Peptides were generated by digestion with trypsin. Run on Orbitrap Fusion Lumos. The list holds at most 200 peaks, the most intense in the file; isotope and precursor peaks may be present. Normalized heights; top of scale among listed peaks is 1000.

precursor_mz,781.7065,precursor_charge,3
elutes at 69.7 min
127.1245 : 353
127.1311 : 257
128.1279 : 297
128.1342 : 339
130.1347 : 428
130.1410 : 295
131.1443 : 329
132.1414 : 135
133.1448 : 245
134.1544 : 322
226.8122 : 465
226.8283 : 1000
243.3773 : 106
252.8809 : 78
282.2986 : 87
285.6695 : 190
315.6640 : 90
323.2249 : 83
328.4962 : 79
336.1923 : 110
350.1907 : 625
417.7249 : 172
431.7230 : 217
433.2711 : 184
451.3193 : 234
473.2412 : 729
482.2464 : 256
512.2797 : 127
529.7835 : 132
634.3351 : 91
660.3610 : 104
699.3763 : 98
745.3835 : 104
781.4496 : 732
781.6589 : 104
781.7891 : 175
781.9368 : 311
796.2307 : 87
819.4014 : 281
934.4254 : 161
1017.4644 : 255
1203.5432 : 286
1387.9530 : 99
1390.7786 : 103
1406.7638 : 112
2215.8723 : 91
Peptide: [TMTpro]-AGHEYTLWM[Oxidation]DGEEVMVR
Conf.: strong, 90%
Mods: a TMTpro tag on the N-terminus and oxidation on M9 | Elemental formula: C96[13C]7H156N24[15N]2O32S2 | Calculated monoisotopic mass: 2342.0996 Da | Error: -0.8 ppm | Bond coverage: 7 of 16 | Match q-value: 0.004 | Order not fixed by the main ion series: A1-G2, L7-M9, G11-R17
Peak assignments:
127.12: tag reporter
127.13: tag reporter
128.13: tag reporter
128.13: tag reporter
130.13: tag reporter
130.14: tag reporter
131.14: tag reporter
132.14: tag reporter
133.14: tag reporter
134.15: tag reporter
285.67: b(3)++
350.19: b(4)++
431.72: b(5)++
433.27: b(2)
473.24: b(6)-H2O++
482.25: b(6)++
529.78: b(7)-H2O++
699.38: b(4)
819.40: y(7)
934.43: y(8)
1017.46: y(9)-CH4SO
1203.54: y(10)-CH4SO